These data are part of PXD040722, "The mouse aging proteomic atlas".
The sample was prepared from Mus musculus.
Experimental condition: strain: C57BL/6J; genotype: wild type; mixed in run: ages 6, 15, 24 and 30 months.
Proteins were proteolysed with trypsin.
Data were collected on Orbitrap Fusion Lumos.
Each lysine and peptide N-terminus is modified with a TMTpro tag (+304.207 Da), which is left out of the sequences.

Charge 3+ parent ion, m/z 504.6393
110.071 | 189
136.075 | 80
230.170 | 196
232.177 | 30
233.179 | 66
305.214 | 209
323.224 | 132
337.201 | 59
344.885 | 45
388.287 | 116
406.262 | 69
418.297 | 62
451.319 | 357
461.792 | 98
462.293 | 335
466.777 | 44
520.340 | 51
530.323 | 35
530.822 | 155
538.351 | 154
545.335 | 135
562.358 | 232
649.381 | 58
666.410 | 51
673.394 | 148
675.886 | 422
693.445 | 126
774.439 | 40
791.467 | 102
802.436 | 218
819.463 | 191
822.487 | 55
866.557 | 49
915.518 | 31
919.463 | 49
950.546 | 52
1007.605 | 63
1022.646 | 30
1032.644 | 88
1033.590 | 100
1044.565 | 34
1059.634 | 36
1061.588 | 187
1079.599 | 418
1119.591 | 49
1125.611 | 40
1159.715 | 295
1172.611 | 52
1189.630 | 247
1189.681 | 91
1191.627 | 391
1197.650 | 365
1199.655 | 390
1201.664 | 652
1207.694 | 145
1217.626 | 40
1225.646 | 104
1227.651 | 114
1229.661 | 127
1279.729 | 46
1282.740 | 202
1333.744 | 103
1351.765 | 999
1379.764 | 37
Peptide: TRQELEK
P(correct): 0.99
Calculated monoisotopic mass: 1510.8964 Da
Protein's organism: Mus musculus
Observed mass: 1510.896 Da
Order taken from the database: none
Identified fragments:
- y1, 451.319
- y3, 693.445
- y4, 822.487
- y5, 950.546
- b1, 406.262
- b2, 562.358
- b4, 819.463
- b5++, 466.777
- b6, 1061.588
- b2-NH3, 545.335
- b3-NH3, 673.394
- b3-NH3++, 337.201
- b4-NH3, 802.436
- b5-NH3, 915.518
- b6-NH3, 1044.565
- a4, 791.467
- a6, 1033.590
- tag ion, 305.214